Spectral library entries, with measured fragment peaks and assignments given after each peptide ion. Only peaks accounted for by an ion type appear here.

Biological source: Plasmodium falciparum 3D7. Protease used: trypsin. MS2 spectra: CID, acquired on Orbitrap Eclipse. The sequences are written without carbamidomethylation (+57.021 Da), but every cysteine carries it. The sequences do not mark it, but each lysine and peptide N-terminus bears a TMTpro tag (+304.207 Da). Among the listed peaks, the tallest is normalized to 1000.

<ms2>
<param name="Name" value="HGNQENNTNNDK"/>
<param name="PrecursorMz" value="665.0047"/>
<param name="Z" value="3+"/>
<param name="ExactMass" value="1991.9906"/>
<mz>371.202 435.723 442.274 451.320 492.745 496.753 505.266 541.254 549.766 553.775 566.348 591.284 600.290 613.338 648.799 657.312 680.391 705.821 714.333 741.397 763.335 767.859 771.846 776.369 777.408 794.433 870.439 878.457 895.481 984.482 992.500 1009.523 1098.525 1106.539 1123.565</mz>
<ab>132 363 307 1000 427 78 125 178 910 92 710 337 699 170 398 439 646 231 426 183 336 100 377 76 196 789 350 138 401 262 95 139 146 96 84</ab>
<annotation>"b4²⁺" "b5²⁺" "b1" "y1" "b6²⁺" "y6-NH3²⁺" "y6²⁺" "b7-NH3²⁺" "b7²⁺" "y7-NH3²⁺" "y2" "b8-H2O²⁺" "b8²⁺" "b3" "b9-NH3²⁺" "b9²⁺" "y3" "b10-NH3²⁺" "b10²⁺" "b4" "b11-NH3²⁺" "y11-NH3²⁺" "b11²⁺" "y11²⁺" "y4-NH3" "y4" "b5" "y5-NH3" "y5" "b6" "y6-NH3" "y6" "b7" "y7-NH3" "y7"</annotation>
</ms2>
ID confidence: 0.99

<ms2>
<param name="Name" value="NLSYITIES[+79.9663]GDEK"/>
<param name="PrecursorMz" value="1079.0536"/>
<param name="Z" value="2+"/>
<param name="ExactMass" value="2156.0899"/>
<mz>419.258 451.321 532.342 562.354 580.364 619.375 752.413 754.441 764.428 782.439 821.434 895.523 919.410 950.477 978.559 979.560 996.571 1063.558 1091.643 1092.647 1109.654 1164.607 1165.611 1238.695 1262.587 1263.589 1277.690 1307.716 1440.756 1479.762 1527.781 1577.743</mz>
<ab>298 364 308 197 874 349 484 111 208 690 397 1000 131 843 236 261 441 320 430 559 279 704 958 243 204 289 250 239 101 286 110 111</ab>
<annotation>"b1" "y1" "b2" "y2-H2O" "y2" "b3" "y4" "a4" "b4-H2O" "b4" "y5-H3PO4" "b5" "y5" "y6-H3PO4" "b6-H2O" "b6-H2O 13C" "b6" "y7-H3PO4" "b7-H2O" "b7-H2O 13C" "b7" "y8-H3PO4" "y8-H3PO4 13C" "b8" "y8" "y8 13C" "y9-H3PO4" "b9-H3PO4" "y10-H3PO4" "b11-H3PO4" "y11-H3PO4" "b11"</annotation>
</ms2>
ID confidence: 0.99